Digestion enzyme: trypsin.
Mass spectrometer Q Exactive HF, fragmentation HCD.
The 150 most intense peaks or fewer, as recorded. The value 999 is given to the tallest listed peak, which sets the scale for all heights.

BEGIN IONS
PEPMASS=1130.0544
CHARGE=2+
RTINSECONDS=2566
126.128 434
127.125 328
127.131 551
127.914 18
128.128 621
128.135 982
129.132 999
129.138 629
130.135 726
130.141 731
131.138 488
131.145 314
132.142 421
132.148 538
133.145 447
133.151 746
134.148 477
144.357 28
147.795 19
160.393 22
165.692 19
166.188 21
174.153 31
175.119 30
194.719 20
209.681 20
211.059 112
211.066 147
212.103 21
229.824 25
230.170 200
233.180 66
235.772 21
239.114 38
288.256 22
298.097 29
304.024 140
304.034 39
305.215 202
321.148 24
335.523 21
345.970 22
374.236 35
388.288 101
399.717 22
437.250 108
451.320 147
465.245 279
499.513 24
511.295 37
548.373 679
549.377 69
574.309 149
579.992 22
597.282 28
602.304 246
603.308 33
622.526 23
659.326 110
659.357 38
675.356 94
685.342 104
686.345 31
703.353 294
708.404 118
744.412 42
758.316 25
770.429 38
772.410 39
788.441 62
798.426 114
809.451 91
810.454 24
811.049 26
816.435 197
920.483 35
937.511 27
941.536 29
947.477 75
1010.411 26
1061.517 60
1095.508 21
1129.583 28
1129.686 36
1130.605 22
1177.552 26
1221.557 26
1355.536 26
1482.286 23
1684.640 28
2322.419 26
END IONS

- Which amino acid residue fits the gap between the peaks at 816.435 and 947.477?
  The spacing comes out at 131.042. That corresponds to methionine (M), residue mass 131.040.

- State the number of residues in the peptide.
  The peptide has 13 residues.

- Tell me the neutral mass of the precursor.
  2258.094 Da, which is the difference m/z − 1.00728 multiplied by 2.

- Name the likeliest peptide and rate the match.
  [TMTpro]-C[Carbamidomethyl]HTIMNC[Carbamidomethyl]TQTC[Carbamidomethyl]PK[TMTpro] (0.99)

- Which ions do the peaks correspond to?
  451.320 = y1 | 548.373 = y2 | 708.404 = y3 | 809.451 = y4 | 937.511 = y5 | 465.245 = b1 | 602.304 = b2 | 703.353 = b3 | 816.435 = b4 | 947.477 = b5 | 1061.517 = b6 | 1221.557 = b7 | 920.483 = y5-NH3 | 685.342 = b3-H2O | 798.426 = b4-H2O | 437.250 = a1 | 574.309 = a2 | 675.356 = a3 | 788.441 = a4 | 239.114 = internal HT | 305.215 = intact tag | 126.128 = reporter | 127.125 = reporter | 127.131 = reporter | 128.128 = reporter | 128.135 = reporter | 129.132 = reporter | 129.138 = reporter | 130.135 = reporter | 130.141 = reporter | 131.138 = reporter | 131.145 = reporter | 132.142 = reporter | 132.148 = reporter | 133.145 = reporter | 133.151 = reporter | 134.148 = reporter | 549.377 = y2 iso1 | 603.308 = b2 iso1 | 686.345 = b3-H2O iso1 | 810.454 = y4 iso1

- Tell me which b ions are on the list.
  b1, b2, b3, b4, b5, b6 and b7.